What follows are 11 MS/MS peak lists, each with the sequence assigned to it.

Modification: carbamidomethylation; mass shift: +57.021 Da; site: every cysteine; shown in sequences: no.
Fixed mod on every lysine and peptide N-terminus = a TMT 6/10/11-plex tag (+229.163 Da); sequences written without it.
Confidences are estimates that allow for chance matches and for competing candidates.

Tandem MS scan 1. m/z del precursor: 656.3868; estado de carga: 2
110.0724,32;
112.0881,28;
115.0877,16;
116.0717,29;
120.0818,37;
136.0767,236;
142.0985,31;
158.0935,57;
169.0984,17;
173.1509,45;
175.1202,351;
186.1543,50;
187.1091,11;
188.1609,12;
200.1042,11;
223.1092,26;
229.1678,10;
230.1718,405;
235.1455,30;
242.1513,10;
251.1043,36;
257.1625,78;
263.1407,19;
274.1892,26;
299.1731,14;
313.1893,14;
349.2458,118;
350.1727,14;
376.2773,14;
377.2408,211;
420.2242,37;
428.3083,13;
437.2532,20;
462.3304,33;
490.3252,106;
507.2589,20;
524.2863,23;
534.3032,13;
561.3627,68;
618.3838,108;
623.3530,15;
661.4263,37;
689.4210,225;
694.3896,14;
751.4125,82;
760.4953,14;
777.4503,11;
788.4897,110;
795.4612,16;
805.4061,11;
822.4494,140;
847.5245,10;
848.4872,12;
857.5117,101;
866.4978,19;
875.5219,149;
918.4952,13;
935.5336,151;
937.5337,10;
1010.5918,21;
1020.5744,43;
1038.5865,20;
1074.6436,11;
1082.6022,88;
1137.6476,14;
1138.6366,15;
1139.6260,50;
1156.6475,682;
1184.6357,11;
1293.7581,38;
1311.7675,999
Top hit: FLAGAVSYVR
Chance of being right: 0.99
Lower-ranked matches: -
Assignments: {"112.0881": "imm R-NH3", "120.0818": "imm F", "136.0767": "imm Y", "158.0935": "y1-NH3+", "169.0984": "int VS-H2O", "175.1202": "y1+", "187.1091": "int VS", "200.1042": "int AGA", "223.1092": "int SY-CO", "230.1718": "tag ion", "235.1455": "int YV-CO", "242.1513": "int LAG", "251.1043": "int SY", "257.1625": "y2-NH3+", "263.1407": "int YV", "274.1892": "y2+", "299.1731": "int AGAV", "313.1893": "int LAGA", "349.2458": "a1+", "350.1727": "int VSY", "377.2408": "b1+", "420.2242": "y3-NH3+", "437.2532": "y3+", "462.3304": "a2+", "490.3252": "b2+", "507.2589": "y4-NH3+", "524.2863": "y4+", "561.3627": "b3+", "618.3838": "b4+", "623.3530": "y5+", "661.4263": "a5+", "689.4210": "b5+", "694.3896": "y6+", "751.4125": "y7+", "760.4953": "a6+", "788.4897": "b6+", "822.4494": "y8+", "847.5245": "a7+", "857.5117": "b7-H2O+", "875.5219": "b7+", "935.5336": "y9+", "1010.5918": "a8+", "1020.5744": "b8-H2O+", "1038.5865": "b8+", "1137.6476": "b9+", "1311.7675": "precursor+"}

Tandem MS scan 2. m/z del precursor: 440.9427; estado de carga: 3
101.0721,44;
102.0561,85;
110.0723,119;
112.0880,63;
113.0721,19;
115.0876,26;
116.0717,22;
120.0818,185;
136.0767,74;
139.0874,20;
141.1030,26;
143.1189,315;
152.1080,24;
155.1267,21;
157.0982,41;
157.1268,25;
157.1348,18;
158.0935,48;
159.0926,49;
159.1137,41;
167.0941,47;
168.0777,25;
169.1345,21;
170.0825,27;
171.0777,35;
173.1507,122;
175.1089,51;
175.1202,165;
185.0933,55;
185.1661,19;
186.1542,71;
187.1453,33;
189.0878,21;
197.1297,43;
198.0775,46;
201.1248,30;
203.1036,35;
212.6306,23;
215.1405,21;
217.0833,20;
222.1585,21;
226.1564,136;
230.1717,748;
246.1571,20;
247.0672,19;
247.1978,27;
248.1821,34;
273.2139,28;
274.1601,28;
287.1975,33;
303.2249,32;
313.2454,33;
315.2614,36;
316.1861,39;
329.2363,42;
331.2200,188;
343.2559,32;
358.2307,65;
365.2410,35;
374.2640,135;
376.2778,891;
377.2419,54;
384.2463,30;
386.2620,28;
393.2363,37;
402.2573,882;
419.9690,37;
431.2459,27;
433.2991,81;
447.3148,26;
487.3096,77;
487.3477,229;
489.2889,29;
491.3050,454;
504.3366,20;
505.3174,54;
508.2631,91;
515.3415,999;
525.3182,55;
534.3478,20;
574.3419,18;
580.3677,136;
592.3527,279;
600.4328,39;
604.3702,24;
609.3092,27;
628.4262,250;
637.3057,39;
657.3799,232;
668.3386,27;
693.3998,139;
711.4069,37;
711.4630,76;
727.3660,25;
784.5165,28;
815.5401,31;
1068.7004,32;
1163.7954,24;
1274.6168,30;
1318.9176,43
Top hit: TAILTTDK
Chance of being right: 0.99
Lower-ranked matches: -
Assignments: {"175.1089": "int TT-CO", "185.0933": "int TT-H2O", "187.1453": "int LT-CO", "189.0878": "int TD-CO", "197.1297": "int LT-H2O", "203.1036": "int TT", "215.1405": "int LT", "217.0833": "int TD", "230.1717": "tag ion", "246.1571": "y2++", "303.2249": "a1+", "316.1861": "int LTT", "331.2200": "b1+", "374.2640": "a2+", "376.2778": "y1+", "384.2463": "b2-H2O+", "402.2573": "b2+", "487.3477": "a3+", "491.3050": "y2+", "515.3415": "b3+", "574.3419": "y3-H2O+", "592.3527": "y3+", "600.4328": "a4+", "628.4262": "b4+", "693.3998": "y4+", "711.4630": "b5-H2O+"}

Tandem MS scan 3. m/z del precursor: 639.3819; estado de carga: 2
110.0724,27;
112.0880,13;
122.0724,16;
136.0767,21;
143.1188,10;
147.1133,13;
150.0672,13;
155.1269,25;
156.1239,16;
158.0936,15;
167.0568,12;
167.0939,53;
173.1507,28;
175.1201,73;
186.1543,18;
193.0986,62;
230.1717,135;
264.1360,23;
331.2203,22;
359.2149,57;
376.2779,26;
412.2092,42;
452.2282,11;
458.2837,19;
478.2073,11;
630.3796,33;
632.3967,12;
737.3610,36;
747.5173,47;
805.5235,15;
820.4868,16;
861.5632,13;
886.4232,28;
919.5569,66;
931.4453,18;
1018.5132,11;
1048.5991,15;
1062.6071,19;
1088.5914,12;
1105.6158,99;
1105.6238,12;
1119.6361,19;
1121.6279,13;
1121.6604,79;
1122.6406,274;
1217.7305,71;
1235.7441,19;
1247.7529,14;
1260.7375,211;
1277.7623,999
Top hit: EVSNSKR
Chance of being right: 0.90
Lower-ranked matches: -
Assignments: {"112.0880": "imm R-NH3", "158.0936": "y1-NH3+", "175.1201": "y1+", "230.1717": "tag ion", "331.2203": "a1+", "359.2149": "b1+", "458.2837": "b2+", "630.3796": "precursor-H2O++", "820.4868": "y5+", "919.5569": "y6+", "1277.7623": "precursor+"}

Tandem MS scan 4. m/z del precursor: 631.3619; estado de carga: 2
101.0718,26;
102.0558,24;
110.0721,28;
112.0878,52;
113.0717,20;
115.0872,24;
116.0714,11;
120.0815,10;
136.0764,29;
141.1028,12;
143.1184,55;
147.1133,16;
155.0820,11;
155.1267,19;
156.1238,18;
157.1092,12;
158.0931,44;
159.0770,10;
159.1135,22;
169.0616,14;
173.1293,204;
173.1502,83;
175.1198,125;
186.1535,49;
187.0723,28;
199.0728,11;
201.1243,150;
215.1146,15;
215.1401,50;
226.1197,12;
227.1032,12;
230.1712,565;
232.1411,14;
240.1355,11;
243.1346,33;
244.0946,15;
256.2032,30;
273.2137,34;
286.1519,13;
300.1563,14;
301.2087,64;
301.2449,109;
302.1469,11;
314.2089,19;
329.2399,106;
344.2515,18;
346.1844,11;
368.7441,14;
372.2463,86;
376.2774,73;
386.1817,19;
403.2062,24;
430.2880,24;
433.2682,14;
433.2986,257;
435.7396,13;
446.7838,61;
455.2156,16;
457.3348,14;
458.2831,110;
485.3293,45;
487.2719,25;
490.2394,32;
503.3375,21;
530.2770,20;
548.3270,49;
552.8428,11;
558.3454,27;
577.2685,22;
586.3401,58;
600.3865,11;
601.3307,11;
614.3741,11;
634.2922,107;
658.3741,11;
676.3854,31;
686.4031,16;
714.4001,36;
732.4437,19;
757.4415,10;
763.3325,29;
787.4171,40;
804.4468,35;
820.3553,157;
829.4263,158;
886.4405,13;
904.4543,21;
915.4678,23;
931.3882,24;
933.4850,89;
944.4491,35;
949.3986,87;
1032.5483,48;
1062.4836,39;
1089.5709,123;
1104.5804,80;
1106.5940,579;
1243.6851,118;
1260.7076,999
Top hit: VEQQDGK
Chance of being right: 0.99
Lower-ranked matches: -
Assignments: {"101.0718": "imm Q", "102.0558": "imm E", "230.1712": "tag ion", "301.2449": "a1+", "329.2399": "b1+", "376.2774": "y1+", "430.2880": "a2+", "433.2986": "y2+", "458.2831": "b2+", "548.3270": "y3+", "558.3454": "a3+", "586.3401": "b3+", "658.3741": "y4-H2O+", "676.3854": "y4+", "686.4031": "a4+", "714.4001": "b4+", "787.4171": "y5-NH3+", "804.4468": "y5+", "829.4263": "b5+", "915.4678": "y6-H2O+", "933.4850": "y6+"}

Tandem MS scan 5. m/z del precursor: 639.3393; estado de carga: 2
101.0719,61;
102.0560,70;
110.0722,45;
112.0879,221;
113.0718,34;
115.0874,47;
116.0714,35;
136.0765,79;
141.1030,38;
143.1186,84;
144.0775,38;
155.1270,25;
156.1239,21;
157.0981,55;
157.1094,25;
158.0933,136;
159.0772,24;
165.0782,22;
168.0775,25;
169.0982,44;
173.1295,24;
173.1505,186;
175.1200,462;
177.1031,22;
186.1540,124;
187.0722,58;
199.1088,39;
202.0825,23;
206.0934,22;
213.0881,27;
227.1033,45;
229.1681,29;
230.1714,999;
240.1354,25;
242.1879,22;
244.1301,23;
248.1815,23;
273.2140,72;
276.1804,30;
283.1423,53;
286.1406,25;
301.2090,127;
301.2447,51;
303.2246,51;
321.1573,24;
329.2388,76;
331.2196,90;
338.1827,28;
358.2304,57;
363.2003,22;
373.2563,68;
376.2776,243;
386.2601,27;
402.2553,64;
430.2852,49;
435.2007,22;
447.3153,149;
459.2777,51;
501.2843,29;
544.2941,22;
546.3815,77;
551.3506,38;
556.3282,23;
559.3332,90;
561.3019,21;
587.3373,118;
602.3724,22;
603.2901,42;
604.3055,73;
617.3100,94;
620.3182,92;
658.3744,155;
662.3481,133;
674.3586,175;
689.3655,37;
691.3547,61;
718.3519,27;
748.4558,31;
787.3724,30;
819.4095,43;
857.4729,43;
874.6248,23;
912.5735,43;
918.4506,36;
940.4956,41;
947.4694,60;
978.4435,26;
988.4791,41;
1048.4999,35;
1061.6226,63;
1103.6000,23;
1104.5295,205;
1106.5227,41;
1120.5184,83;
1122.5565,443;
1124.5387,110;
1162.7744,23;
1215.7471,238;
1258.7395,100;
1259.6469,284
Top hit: TQQAPANYR
Chance of being right: 0.90
Lower-ranked matches: -
Assignments: {"101.0719": "imm Q", "112.0879": "imm R-NH3", "136.0765": "imm Y", "157.1094": "y1-H2O+", "158.0933": "y1-NH3+", "175.1200": "y1+", "230.1714": "tag ion", "240.1354": "int APA", "283.1423": "int PAN", "303.2246": "a1+", "321.1573": "y2-NH3+", "331.2196": "b1+", "338.1827": "y2+", "435.2007": "y3-NH3+", "459.2777": "b2+", "587.3373": "b3+", "603.2901": "y5-NH3+", "620.3182": "y5+", "658.3744": "b4+", "691.3547": "y6+", "819.4095": "y7+", "947.4694": "y8+"}

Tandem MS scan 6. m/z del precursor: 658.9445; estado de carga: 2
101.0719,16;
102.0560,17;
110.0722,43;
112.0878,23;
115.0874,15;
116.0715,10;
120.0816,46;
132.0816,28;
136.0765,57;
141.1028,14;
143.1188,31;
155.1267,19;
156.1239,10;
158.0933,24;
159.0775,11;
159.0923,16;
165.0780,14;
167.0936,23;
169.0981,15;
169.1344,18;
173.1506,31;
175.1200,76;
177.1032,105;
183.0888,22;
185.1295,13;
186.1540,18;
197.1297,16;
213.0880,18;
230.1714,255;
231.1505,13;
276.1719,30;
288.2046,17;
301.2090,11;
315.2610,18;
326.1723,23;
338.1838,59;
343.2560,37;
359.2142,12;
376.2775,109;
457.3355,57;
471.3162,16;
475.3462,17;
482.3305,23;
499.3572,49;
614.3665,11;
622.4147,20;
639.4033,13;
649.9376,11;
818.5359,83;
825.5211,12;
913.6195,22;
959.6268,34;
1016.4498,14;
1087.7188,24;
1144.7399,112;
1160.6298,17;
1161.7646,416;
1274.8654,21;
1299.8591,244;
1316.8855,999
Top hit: LRPVFVK
Chance of being right: 0.90
Lower-ranked matches: -
Assignments: {"112.0878": "imm R-NH3", "120.0816": "imm F", "230.1714": "tag ion", "315.2610": "a1+", "343.2560": "b1+", "376.2775": "y1+", "457.3355": "y2-H2O+", "471.3162": "b6++", "475.3462": "y2+", "482.3305": "b2-NH3+", "499.3572": "b2+", "622.4147": "y3+", "649.9376": "precursor-H2O++", "818.5359": "y5+", "825.5211": "b5-NH3+", "1316.8855": "precursor+"}

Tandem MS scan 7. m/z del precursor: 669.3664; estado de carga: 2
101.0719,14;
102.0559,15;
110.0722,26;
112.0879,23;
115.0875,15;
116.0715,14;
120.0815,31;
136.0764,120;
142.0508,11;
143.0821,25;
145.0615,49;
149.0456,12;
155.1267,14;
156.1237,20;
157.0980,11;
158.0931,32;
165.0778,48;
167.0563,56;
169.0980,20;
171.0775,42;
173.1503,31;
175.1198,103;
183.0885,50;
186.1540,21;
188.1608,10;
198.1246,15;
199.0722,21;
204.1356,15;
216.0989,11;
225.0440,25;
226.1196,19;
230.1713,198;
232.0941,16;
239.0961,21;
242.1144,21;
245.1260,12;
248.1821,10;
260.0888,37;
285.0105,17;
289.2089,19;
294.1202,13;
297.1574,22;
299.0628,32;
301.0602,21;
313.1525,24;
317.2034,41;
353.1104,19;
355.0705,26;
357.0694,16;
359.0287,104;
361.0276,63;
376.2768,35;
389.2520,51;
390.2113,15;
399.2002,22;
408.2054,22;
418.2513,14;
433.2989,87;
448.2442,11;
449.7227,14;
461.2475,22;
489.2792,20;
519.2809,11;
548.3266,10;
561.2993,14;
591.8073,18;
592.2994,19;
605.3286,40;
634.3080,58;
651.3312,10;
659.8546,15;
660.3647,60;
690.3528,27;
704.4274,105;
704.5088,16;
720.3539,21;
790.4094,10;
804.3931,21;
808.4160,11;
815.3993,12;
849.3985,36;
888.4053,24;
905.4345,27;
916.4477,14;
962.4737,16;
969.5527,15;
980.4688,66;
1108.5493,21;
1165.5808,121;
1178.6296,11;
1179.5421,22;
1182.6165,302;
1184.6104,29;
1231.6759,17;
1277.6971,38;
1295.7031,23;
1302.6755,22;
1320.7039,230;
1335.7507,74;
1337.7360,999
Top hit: SMADRDGK
Chance of being right: 0.90
Lower-ranked matches: -
Assignments: {"112.0879": "imm R-NH3", "230.1713": "tag ion", "289.2089": "a1+", "317.2034": "b1+", "376.2768": "y1+", "433.2989": "y2+", "448.2442": "b2+", "519.2809": "b3+", "548.3266": "y3+", "634.3080": "b4+", "660.3647": "precursor-H2O++", "704.4274": "y4+", "790.4094": "b5+", "888.4053": "b6-NH3+", "905.4345": "b6+", "1337.7360": "precursor+"}

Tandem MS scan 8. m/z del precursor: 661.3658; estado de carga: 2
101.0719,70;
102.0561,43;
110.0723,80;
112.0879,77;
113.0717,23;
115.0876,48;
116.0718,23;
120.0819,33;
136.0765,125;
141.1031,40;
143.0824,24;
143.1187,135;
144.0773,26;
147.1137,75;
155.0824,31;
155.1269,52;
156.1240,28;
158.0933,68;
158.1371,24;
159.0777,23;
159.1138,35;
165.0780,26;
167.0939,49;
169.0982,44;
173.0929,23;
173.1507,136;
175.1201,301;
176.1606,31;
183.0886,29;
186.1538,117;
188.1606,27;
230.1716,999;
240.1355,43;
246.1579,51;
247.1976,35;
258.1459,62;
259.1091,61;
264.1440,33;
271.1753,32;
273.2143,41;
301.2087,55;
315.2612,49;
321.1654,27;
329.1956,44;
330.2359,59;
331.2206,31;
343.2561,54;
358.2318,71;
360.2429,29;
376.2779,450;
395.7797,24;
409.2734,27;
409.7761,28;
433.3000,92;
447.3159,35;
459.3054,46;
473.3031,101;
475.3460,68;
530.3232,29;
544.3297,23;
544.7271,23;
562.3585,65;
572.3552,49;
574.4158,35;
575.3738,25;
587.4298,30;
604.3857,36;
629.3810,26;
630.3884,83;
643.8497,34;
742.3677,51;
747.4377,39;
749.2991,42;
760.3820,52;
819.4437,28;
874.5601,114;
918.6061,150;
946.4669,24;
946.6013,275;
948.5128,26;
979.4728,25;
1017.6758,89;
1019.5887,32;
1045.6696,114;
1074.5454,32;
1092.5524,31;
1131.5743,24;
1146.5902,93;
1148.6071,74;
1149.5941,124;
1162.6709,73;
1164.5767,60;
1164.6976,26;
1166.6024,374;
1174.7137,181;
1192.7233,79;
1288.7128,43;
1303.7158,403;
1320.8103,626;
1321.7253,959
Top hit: LCQEEGK
Chance of being right: 0.90
Lower-ranked matches: -
Assignments: {"101.0719": "imm Q", "102.0561": "imm E", "230.1716": "tag ion", "315.2612": "a1+", "343.2561": "b1+", "376.2779": "y1+", "433.3000": "y2+", "544.3297": "y3-H2O+", "760.3820": "b4+", "819.4437": "y5+", "946.4669": "b6+", "979.4728": "y6+", "1321.7253": "precursor+"}

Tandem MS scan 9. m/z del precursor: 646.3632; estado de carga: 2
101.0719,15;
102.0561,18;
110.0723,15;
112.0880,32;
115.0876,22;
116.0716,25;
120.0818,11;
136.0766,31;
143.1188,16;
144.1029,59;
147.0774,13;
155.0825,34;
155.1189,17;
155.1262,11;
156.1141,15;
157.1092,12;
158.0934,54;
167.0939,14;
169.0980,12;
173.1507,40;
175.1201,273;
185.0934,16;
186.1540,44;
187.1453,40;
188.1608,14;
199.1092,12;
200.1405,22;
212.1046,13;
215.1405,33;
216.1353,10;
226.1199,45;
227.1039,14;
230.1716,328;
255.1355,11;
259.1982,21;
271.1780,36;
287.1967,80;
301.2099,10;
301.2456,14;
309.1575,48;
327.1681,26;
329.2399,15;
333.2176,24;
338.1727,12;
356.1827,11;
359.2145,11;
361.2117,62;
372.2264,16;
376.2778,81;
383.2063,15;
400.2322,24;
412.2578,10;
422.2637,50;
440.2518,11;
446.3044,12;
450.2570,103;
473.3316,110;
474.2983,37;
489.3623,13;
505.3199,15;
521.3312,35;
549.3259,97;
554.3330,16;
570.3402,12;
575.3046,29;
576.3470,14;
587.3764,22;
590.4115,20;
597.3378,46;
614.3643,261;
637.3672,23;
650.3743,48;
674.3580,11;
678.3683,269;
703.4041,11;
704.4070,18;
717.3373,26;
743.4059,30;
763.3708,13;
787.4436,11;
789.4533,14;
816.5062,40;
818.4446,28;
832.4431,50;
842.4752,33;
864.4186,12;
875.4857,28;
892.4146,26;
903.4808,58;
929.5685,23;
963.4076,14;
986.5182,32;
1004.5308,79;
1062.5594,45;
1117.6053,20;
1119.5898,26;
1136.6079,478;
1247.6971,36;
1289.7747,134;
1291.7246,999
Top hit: GYVEPGATLR
Chance of being right: 0.99
Lower-ranked matches: -
Assignments: {"102.0561": "imm E", "112.0880": "imm R-NH3", "136.0766": "imm Y", "157.1092": "y1-H2O+", "158.0934": "y1-NH3+", "175.1201": "y1+", "226.1199": "int PGA", "230.1716": "tag ion", "259.1982": "a1+", "271.1780": "y2-NH3+", "327.1681": "int PGAT", "372.2264": "y3-NH3+", "422.2637": "a2+", "440.2518": "int PGATL", "450.2570": "b2+", "521.3312": "a3+", "549.3259": "b3+", "597.3378": "y6-NH3+", "614.3643": "y6+", "637.3672": "precursor-H2O++", "650.3743": "a4+", "678.3683": "b4+", "743.4059": "y7+", "832.4431": "b6+", "842.4752": "y8+", "875.4857": "a7+", "903.4808": "b7+", "986.5182": "b8-H2O+", "1004.5308": "b8+", "1117.6053": "b9+", "1291.7246": "precursor+"}

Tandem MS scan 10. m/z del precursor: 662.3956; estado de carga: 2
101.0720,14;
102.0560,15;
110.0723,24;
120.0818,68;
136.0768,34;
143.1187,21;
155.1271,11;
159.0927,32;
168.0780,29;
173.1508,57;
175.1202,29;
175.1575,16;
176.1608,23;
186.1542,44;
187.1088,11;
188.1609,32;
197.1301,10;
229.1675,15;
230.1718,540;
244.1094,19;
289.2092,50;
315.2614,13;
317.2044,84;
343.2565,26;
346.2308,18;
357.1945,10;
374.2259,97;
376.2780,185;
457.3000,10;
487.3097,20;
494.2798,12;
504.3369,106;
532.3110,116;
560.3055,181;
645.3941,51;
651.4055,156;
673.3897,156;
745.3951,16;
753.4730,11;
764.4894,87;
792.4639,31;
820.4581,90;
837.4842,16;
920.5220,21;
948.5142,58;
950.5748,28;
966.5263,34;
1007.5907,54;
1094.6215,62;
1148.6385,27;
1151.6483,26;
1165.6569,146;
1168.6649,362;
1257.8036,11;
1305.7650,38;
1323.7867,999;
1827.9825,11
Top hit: SGWLFQK
Chance of being right: 0.99
Lower-ranked matches: -
Assignments: {"101.0720": "imm Q", "120.0818": "imm F", "159.0927": "imm W", "230.1718": "tag ion", "289.2092": "a1+", "317.2044": "b1+", "346.2308": "a2+", "357.1945": "int GWL", "374.2259": "b2+", "376.2780": "y1+", "487.3097": "y2-NH3+", "504.3369": "y2+", "532.3110": "a3+", "560.3055": "b3+", "645.3941": "a4+", "651.4055": "y3+", "673.3897": "b4+", "764.4894": "y4+", "792.4639": "a5+", "820.4581": "b5+", "920.5220": "a6+", "948.5142": "b6+", "950.5748": "y5+", "1007.5907": "y6+", "1323.7867": "precursor+"}

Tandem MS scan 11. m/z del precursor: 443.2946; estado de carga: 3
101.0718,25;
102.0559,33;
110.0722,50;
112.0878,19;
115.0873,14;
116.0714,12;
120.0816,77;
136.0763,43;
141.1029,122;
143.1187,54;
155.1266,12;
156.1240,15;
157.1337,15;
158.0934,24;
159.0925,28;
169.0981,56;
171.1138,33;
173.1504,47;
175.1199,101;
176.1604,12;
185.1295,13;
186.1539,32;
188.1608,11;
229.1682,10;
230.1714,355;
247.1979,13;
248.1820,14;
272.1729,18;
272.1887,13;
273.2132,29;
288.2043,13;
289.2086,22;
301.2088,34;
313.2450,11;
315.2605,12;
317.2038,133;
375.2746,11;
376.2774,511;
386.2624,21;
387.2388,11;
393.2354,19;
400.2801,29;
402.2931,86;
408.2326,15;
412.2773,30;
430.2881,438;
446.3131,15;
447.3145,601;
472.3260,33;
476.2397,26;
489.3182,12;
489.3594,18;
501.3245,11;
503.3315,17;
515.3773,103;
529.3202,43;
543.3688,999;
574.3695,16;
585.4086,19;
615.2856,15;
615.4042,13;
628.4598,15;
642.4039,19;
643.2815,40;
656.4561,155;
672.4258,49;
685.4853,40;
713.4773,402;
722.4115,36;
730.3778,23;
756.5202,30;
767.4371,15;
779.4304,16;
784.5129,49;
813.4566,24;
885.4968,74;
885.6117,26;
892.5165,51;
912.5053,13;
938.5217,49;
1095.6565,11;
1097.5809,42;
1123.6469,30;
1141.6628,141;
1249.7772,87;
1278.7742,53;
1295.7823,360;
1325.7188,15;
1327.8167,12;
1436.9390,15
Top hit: SLILGAPAK
Chance of being right: 0.99
Lower-ranked matches: -
Assignments: {"141.1029": "int AP-CO", "143.1187": "int LG-CO", "169.0981": "int AP", "171.1138": "int LG", "230.1714": "tag ion", "289.2086": "a1+", "317.2038": "b1+", "376.2774": "y1+", "402.2931": "a2+", "412.2773": "b2-H2O+", "430.2881": "b2+", "447.3145": "y2+", "515.3773": "a3+", "543.3688": "b3+", "615.4042": "y4+", "628.4598": "a4+", "656.4561": "b4+", "672.4258": "y5+", "685.4853": "a5+", "713.4773": "b5+", "756.5202": "a6+", "784.5129": "b6+"}

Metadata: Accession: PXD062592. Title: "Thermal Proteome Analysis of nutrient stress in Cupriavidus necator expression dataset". Organism: Cupriavidus necator H16. Protease for the digest: trypsin. These spectra were measured on Q Exactive. Processing: isotope clusters collapsed and converted to charge 1; other peaks left as measured.